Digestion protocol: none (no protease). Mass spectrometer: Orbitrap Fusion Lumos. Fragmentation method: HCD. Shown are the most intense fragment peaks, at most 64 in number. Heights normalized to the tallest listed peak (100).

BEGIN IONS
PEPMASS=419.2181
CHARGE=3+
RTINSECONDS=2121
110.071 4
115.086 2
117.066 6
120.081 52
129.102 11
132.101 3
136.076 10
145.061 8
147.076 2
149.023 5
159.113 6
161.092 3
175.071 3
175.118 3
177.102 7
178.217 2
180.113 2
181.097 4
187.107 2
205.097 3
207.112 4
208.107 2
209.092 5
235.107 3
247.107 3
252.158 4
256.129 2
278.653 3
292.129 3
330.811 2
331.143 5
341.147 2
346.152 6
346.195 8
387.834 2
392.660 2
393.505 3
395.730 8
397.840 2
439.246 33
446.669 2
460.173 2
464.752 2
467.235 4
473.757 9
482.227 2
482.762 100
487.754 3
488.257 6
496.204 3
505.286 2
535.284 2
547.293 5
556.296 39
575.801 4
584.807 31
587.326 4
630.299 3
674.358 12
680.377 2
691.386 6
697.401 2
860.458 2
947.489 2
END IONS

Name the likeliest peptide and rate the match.
SGFSSVSVSRSR
Confidence: very high

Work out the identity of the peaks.
117.066 a2, 120.081 imm F, 145.061 b2, 147.076 internal SS-28, 159.113 internal SV-28, 175.071 internal SS, 175.118 y1, 177.102 internal GF-28, 187.107 internal SV, 205.097 internal GF, 207.112 internal FS-28, 235.107 internal FS, 292.129 b3, 346.195 y6^2, 395.730 y7^2, 439.246 y8^2, 473.757 y9-18^2, 482.762 y9^2, 488.257 y4-17, 505.286 y4, 547.293 y10-18^2, 556.296 y10^2, 575.801 y11-18^2, 584.807 y11^2, 587.326 y5-17, 674.358 y6-17, 691.386 y6, 860.458 y8-17, 947.489 y9-17

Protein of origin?
Keratin, type II cytoskeletal 6A (KRT6A, P02538), residues 31 to 42.

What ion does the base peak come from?
Ion: y9^2. m/z: 482.762. Corresponds to the last 9 residues (SSVSVSRSR), charge 2+.